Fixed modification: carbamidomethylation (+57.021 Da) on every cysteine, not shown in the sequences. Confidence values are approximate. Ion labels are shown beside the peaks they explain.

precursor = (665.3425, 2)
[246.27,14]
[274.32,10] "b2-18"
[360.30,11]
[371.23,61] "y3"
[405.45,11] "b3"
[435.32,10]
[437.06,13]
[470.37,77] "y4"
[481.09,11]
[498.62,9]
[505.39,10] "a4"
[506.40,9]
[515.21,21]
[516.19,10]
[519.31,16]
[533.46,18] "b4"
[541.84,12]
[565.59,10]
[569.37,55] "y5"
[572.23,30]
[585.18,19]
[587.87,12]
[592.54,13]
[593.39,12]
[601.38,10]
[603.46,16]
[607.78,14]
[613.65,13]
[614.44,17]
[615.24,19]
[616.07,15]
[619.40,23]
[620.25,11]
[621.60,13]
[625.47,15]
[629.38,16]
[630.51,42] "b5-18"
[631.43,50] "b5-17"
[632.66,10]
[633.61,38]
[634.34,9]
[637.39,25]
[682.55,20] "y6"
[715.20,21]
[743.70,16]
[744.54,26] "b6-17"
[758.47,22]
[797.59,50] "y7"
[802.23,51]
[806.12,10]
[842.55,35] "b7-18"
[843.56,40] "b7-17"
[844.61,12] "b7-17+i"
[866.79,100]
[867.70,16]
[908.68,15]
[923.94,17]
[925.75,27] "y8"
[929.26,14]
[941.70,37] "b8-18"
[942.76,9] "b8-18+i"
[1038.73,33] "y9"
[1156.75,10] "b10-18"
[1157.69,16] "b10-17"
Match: QYLQDLVVTNH
How sure: 99%
Cleavages seen: 7 of 10 | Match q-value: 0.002 | Source protein: Protein timeless (tim, P49021)

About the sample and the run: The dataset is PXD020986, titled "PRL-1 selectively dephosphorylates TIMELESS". Sample from Drosophila melanogaster. The sample: strain: S2; material: cells, immunoprecipitated gel band. Digestion was done with trypsin. These are CID spectra acquired on LTQ Orbitrap Elite. MS2 resolution: low (0.5 m/z tolerance).